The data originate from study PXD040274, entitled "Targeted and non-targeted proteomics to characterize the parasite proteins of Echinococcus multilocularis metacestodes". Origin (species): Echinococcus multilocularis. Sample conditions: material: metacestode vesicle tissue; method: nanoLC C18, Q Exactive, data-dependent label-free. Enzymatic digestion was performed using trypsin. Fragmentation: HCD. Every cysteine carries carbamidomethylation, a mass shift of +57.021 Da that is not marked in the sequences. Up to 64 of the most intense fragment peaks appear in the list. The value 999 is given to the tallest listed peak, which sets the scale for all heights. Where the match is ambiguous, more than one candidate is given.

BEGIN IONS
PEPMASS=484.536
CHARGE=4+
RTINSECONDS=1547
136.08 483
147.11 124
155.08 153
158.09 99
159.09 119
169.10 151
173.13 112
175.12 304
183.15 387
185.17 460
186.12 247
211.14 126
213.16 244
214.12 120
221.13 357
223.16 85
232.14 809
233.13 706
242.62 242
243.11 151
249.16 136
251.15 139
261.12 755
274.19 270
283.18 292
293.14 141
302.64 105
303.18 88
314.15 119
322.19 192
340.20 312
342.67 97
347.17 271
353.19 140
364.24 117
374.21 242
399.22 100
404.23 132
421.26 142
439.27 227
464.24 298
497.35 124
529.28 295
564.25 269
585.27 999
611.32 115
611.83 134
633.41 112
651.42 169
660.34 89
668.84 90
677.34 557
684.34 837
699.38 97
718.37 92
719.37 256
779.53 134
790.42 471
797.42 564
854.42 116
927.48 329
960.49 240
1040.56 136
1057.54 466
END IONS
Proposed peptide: KVLVGPGKVPYIVTHDGR
Estimated confidence: 0.99
Modifications: none | Elemental formula: C89H147N25O23 | Calculated monoisotopic mass: 1934.1102 Da | Cleavages seen: 11 of 17 | Taxon: Echinococcus multilocularis | Measured neutral mass: 1934.115 Da
Peak annotations: 585.27 y5; 684.34 y6; 232.14 y2; 261.12 PY internal; 233.13 PY-CO internal; 797.42 y7; 136.08 imm. Y; 1057.54 y9; 185.17 VL-CO internal; 340.20 GPGK internal; 175.12 y1; 529.28 y9++; 283.18 PGK internal; 347.17 y3; 186.12 GK internal; 213.16 VL internal; 242.62 y4++; 374.21 PYI internal; 960.49 y8; 651.42 b7; 155.08 GP internal; 293.14 y5++; 353.19 y9+++; 211.14 b2-NH3; 497.35 b5; 633.41 b7-H2O; 399.22 y7++; 158.09 y1-NH3; 342.67 y6++